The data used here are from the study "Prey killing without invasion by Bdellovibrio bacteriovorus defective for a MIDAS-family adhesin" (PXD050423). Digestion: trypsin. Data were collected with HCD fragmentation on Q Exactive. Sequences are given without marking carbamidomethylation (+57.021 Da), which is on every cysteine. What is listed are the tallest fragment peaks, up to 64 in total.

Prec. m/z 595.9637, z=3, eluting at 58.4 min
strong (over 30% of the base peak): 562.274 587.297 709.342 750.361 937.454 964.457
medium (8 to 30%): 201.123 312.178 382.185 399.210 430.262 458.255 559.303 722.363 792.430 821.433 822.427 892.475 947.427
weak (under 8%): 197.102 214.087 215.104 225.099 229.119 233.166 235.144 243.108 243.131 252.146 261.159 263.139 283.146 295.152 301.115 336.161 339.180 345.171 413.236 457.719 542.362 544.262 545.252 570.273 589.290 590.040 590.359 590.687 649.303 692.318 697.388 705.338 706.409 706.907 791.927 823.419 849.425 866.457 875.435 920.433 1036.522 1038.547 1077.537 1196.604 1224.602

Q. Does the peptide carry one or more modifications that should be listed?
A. No, there is none to report.

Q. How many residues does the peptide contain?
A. It has 14 residues.

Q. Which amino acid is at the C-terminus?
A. Arginine, i.e. R.

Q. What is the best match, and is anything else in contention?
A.
1. RMGLEYVDIFYSHR: 99%

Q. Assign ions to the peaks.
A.
312.18,y2
399.21,y3
562.27,y4
709.34,y5
822.43,y6
937.45,y7
1036.52,y8
345.17,b3
458.26,b4
587.30,b5
750.36,b6
849.43,b7
964.46,b8
1077.54,b9
1224.60,b10
295.15,y2-NH3
382.19,y3-NH3
544.26,y4-H2O
545.25,y4-NH3
692.32,y5-NH3
920.43,y7-NH3
570.27,b5-NH3
947.43,b8-NH3
430.26,a4
559.30,a5
722.36,a6
821.43,a7
197.10,int. SH-CO
201.12,int. DI-CO
215.10,int. VD
225.10,int. SH
229.12,int. DI
233.17,int. IF-CO
235.14,int. YV-CO
261.16,int. IF
263.14,int. YV

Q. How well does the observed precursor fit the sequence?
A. The m/z should be 595.9629 in theory, so the error is +1.4 ppm.

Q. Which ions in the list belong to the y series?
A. y2, y3, y4, y5, y6, y7 and y8.